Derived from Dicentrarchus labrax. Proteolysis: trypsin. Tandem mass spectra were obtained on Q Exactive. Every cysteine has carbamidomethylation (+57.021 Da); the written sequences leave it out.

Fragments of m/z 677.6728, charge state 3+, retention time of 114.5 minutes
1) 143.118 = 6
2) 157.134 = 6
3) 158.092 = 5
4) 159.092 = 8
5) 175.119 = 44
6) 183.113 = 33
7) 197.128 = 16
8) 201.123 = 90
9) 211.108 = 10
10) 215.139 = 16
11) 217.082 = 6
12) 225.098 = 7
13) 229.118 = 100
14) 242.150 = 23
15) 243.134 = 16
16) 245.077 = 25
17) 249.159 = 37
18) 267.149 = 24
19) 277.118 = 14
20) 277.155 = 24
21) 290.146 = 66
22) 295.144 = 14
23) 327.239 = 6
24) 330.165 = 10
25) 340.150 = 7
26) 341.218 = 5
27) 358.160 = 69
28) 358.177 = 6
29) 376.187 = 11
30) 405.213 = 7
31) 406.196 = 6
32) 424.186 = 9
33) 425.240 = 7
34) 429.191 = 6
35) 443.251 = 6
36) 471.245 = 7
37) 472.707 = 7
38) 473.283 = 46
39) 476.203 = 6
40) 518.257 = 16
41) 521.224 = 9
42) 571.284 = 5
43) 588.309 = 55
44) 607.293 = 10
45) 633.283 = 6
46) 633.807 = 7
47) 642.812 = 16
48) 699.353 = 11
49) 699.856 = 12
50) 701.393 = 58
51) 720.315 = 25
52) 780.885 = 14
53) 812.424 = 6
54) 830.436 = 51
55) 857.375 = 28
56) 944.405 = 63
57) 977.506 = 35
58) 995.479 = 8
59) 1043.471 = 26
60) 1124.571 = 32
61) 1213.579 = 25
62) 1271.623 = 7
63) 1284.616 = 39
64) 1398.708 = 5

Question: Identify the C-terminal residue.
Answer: Arginine (R).

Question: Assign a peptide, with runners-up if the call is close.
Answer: LDEIYIAGLVSHSDLDDR (confident)

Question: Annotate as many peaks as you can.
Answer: y1 = 175.119, y2 = 290.146, y4 = 518.257, y5 = 633.283, y6 = 720.315, y7 = 857.375, y7(2+) = 429.191, y8 = 944.405, y8(2+) = 472.707, y9 = 1043.471, y11 = 1213.579, y11(2+) = 607.293, y12 = 1284.616, y12(2+) = 642.812, y13(2+) = 699.353, y14(2+) = 780.885, b2 = 229.118, b3 = 358.160, b4 = 471.245, y1-NH3 = 158.092, y12-H2O(2+) = 633.807, b2-H2O = 211.108, b3-H2O = 340.150, a2 = 201.123, a3 = 330.165, a4 = 443.251, internal-EI-CO = 215.139, internal-DE-CO = 217.082, internal-SH = 225.098, internal-IAG = 242.150, internal-EI = 243.134, internal-DE = 245.077, internal-IY-CO = 249.159, internal-IY = 277.155, internal-AGLV = 341.218, internal-YIAG = 405.213, internal-EIY = 406.196, internal-DEIY = 521.224, y13(2+)+i = 699.856

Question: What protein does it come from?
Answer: Synaptotagmin binding cytoplasmic RNA interacting protein (A0A8C4D9Y9), residues 59 to 76; number of other genes with the same peptide: 4.

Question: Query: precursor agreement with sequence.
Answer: With a calculated m/z of 677.6725, the error comes to +0.5 ppm.

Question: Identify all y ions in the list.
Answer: y1, y2, y4, y5, y6, y7, y8, y9, y11, y12, y13 and y14.